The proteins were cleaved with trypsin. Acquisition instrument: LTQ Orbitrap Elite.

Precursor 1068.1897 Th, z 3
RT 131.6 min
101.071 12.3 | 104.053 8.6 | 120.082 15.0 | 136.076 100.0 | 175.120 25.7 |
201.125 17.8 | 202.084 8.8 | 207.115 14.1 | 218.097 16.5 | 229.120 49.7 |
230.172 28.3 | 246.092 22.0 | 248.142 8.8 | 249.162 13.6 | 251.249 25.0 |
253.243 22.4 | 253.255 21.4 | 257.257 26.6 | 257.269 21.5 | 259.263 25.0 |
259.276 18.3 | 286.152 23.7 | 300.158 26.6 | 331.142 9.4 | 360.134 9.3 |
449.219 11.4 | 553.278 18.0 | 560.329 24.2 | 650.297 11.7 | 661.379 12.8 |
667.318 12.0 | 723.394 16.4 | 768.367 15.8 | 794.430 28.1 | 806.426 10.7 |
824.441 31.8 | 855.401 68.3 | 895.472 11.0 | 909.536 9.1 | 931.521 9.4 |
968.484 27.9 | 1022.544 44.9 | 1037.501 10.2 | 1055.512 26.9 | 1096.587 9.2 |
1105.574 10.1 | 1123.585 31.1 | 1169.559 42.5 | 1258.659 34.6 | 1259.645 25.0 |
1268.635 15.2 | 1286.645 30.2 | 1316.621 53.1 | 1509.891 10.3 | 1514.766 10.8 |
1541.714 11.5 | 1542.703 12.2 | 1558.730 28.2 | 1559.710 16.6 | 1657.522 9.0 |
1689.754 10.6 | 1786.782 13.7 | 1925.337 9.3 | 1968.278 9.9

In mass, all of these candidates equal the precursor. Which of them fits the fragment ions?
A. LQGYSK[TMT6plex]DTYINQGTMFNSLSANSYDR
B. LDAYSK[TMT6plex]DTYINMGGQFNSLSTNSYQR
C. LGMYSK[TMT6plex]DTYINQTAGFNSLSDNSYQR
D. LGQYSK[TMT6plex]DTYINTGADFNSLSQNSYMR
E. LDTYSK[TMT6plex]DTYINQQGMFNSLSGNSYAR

B
Matched b and y ion counts: 1 for A, 17 for B, 5 for C, 1 for D and 4 for E.

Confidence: 99%
Labelled peaks: y1 +R 175.120; y4 +SYQ 553.278; y5 +N 667.318; y6 +T 768.367; y7 +S 855.401; y8 +L 968.484; y9 +S 1055.512; y10 +N 1169.559; y11 +F 1316.621; y14 +GGQ 1558.730; y15 +M 1689.754; b2 +LD 229.120; b3 +A 300.158; b7 1022.544; b8 +T 1123.585; b9 +Y 1286.645; b21++ 1268.635; y2-NH3 286.152; y3-NH3 449.219; y5-NH3 650.297; y9-H2O 1037.501; y14-NH3 1541.714; y16-NH3 1786.782; b8-H2O 1105.574; a2 201.125; a9 1258.659; internal NS 202.084; internal NM-CO 218.097; internal NM 246.092; internal NMGG 360.134; internal SK[TMT6plex]D 560.329; internal SK[TMT6plex]DT 661.379; internal YSK[TMT6plex]D 723.394; Imm-Q 101.071; Imm-M 104.053; Imm-F 120.082; Imm-Y 136.076; intact tag 230.172